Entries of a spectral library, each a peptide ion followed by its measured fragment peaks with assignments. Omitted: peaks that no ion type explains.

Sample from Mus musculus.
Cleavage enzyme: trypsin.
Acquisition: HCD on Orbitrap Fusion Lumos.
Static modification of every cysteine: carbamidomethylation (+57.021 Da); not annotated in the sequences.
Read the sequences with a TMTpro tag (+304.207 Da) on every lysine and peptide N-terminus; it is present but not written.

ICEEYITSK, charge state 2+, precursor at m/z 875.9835
136.076 9 <imm. Y>
290.080 14 <int. CE>
305.214 68 <intact tag>
390.304 63 <a1>
418.298 98 <b1>
419.123 24 <int. CEE>
451.320 64 <y1>
538.352 49 <y2>
578.328 22 <b2>
639.401 100 <y3>
679.380 19 <a3>
707.373 28 <b3>
752.486 46 <y4>
808.419 17 <a4>
836.414 84 <b4>
915.544 34 <y5>
971.481 42 <a5>
999.479 100 <b5>
1044.587 12 <y6>
1084.571 11 <a6>
1112.563 65 <b6>
1195.592 16 <b7-H2O>
1213.604 25 <b7>
1282.625 9 <b8-H2O>
1333.664 38 <y8>
Posterior probability: 99%

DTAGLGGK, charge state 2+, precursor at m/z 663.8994
305.215 25 <intact tag>
420.242 89 <b1>
451.321 25 <y1>
493.295 7 <a2>
508.342 32 <y2>
521.290 33 <b2>
564.330 15 <a3>
565.364 100 <y3>
574.316 5 <b3-H2O>
592.328 44 <b3>
621.352 2 <a4>
649.348 56 <b4>
654.893 21 <prec-H2O 2+>
678.448 23 <y4>
734.438 29 <a5>
735.470 65 <y5>
744.420 2 <b5-H2O>
762.433 63 <b5>
806.507 33 <y6>
819.454 35 <b6>
876.476 22 <b7>
889.545 4 <y7-H2O>
907.555 71 <y7>
Posterior probability: 99%

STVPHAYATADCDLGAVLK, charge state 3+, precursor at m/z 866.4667
110.071 7 <imm. H>
136.075 2 <imm. Y>
173.092 2 <int. AT>
207.124 13 <int. PH-CO>
209.103 2 <int. HA>
235.119 16 <int. PH>
276.064 4 <int. DC>
305.215 9 <intact tag>
306.159 4 <int. PHA>
391.093 2 <int. DCD>
392.247 4 <b1>
407.193 2 <int. AYAT>
413.741 80 <b5 2+>
440.254 2 <b6-H2O 2+>
449.260 61 <b6 2+>
451.320 48 <y1>
465.299 2 <a2>
469.220 3 <int. PHAY>
475.283 5 <b2-H2O>
493.295 21 <b2>
530.791 29 <b7 2+>
540.258 4 <int. PHAYA>
564.366 8 <a3>
564.407 41 <y2>
566.310 29 <b8 2+>
574.353 9 <b3-H2O>
592.363 100 <b3>
607.829 24 <b9-H2O 2+>
616.833 4 <b9 2+>
643.348 5 <b10-H2O 2+>
652.350 3 <b10 2+>
663.474 23 <y3>
689.418 6 <b4>
700.861 2 <b11-H2O 2+>
709.866 11 <b11 2+>
734.511 8 <y4>
789.883 4 <b12 2+>
791.532 29 <y5>
798.483 5 <a5>
826.475 19 <b5>
838.390 5 <b13-H2O 2+>
847.395 30 <b13 2+>
869.517 2 <a6>
897.513 8 <b6>
903.932 6 <b14 2+>
904.615 11 <y6>
923.443 3 <b15-H2O 2+>
932.446 12 <b15 2+>
967.961 4 <b16 2+>
1019.641 3 <y7>
1060.577 6 <b7>
1131.613 3 <b8>
1179.670 4 <y8>
1294.695 4 <y9>
1365.735 3 <y10>
1466.775 3 <y11>
Posterior probability: 99%

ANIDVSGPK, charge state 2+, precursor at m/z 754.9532
187.109 3 <int. VS>
305.215 24 <intact tag>
348.257 17 <a1>
376.252 39 <b1>
451.320 22 <y1>
462.301 7 <a2>
490.296 32 <b2>
548.373 55 <y2>
575.387 14 <a3>
603.378 21 <b3>
605.394 52 <y3>
674.420 5 <y4-H2O>
692.426 55 <y4>
718.406 100 <b4>
745.947 5 <prec-H2O 2+>
746.442 10 <prec-NH3 2+>
789.479 5 <a5>
791.496 39 <y5>
817.475 41 <b5>
886.497 9 <b6-H2O>
904.501 22 <b6>
906.519 23 <y6>
943.520 7 <b7-H2O>
961.528 17 <b7>
1019.611 10 <y7>
1133.658 10 <y8>
Posterior probability: 99%

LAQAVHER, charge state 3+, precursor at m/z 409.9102
101.071 16 <imm. Q>
102.055 3 <imm. E>
110.071 33 <imm. H>
112.087 4 <imm. R-NH3>
158.092 5 <y1-NH3>
175.119 50 <y1>
200.103 4 <int. AQ>
221.114 26 <y3 2+>
237.135 6 <int. VH>
239.114 4 <int. HE-CO>
249.099 3 <int. HE-H2O>
267.109 11 <int. HE>
270.648 6 <y4 2+>
286.152 3 <y2-H2O>
287.136 5 <y2-NH3>
304.162 22 <y2>
305.215 29 <intact tag>
308.172 6 <int. AVH>
366.178 4 <int. VHE>
390.304 23 <a1>
418.299 100 <b1>
424.195 13 <y3-NH3>
441.221 58 <y3>
461.343 4 <a2>
489.337 68 <b2>
540.290 30 <y4>
589.404 5 <a3>
611.328 33 <y5>
617.395 40 <b3>
671.408 4 <b4-NH3>
688.432 13 <b4>
722.359 13 <y6-NH3>
739.386 10 <y6>
793.402 3 <y7-NH3>
810.424 11 <y7>
Posterior probability: 99%

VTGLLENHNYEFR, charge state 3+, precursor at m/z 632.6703
102.055 10 <imm. E>
110.071 52 <imm. H>
120.081 13 <imm. F>
136.076 14 <imm. Y>
158.092 13 <y1-NH3>
175.119 42 <y1>
215.140 9 <int. LE-CO>
224.114 6 <int. NH-CO>
243.134 9 <int. LE>
252.110 12 <int. NH>
305.162 7 <y2-NH3>
305.215 23 <intact tag>
322.188 62 <y2>
376.289 14 <a1>
404.283 40 <b1>
433.201 18 <y6 2+>
451.230 11 <y3>
490.223 7 <y7 2+>
505.332 10 <b2>
562.353 81 <b3>
584.837 9 <b8 2+>
611.287 7 <y9 2+>
614.293 39 <y4>
626.994 25 <prec-NH3 3+>
641.859 10 <b9 2+>
647.442 27 <a4>
675.437 100 <b4>
711.306 14 <y5-NH3>
728.336 69 <y5>
746.864 6 <y12 2+>
779.397 9 <b11-NH3 2+>
787.905 7 <b11 2+>
788.520 28 <b5>
865.395 33 <y6>
917.565 24 <b6>
962.409 11 <y7-NH3>
979.440 40 <y7>
1031.607 20 <b7>
1091.454 14 <y8-NH3>
1108.484 37 <y8>
1204.533 6 <y9-NH3>
1221.568 18 <y9>
1391.668 9 <y11>
1475.688 7 <y12-NH3>
1492.716 18 <y12>
Posterior probability: 99%